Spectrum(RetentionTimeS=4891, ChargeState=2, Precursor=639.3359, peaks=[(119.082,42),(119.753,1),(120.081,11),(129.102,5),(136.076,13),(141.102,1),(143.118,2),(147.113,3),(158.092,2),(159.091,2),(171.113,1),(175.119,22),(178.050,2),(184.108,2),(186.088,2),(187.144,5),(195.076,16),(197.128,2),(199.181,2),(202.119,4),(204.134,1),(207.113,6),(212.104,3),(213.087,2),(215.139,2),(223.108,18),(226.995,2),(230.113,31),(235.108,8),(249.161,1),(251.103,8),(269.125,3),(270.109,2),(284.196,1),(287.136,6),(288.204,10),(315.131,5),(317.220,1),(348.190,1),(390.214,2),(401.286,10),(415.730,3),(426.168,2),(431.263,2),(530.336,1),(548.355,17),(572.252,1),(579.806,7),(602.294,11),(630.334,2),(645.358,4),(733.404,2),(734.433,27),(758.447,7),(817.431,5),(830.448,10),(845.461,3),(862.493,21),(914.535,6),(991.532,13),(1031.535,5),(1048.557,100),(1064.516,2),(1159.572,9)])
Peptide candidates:
  TQGEQWFLLR	99%
Modifications: none
Monoisotopic mass: 1276.6564 Da
Precursor mass error: +0.6 ppm
Intensity explained: 59%
Cleavages seen: 8 of 9
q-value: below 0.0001
Protein's organism: Solanum lycopersicum
Precursor neutral mass: 1276.657 Da
Residues whose order the peaks leave open: T1-Q2
Peak identities:
175.12	y1+
288.20	y2+
401.29	y3+
548.36	y4+
734.43	y5+
862.49	y6+
991.53	y7+
1048.56	y8+
230.11	b2+
287.14	b3+
158.09	y1-NH3+
845.46	y6-NH3+
1031.54	y8-NH3+
579.81	y9-H2O++
212.10	b2-H2O+
213.09	b2-NH3+
269.13	b3-H2O+
270.11	b3-NH3+
202.12	a2+
630.33	prec-H2O++
186.09	internal QG
315.13	internal QGE
120.08	immonium F
159.09	immonium W

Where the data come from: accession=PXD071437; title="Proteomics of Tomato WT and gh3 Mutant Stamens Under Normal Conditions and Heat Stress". This one is from Solanum lycopersicum. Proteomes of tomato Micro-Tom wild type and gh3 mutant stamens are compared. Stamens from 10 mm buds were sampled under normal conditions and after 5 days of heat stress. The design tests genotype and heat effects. Sample conditions: strain: Micro-Tom; material: stamens from 10 mm floral buds. Proteolysis: trypsin. For these measurements the instrument was Q Exactive.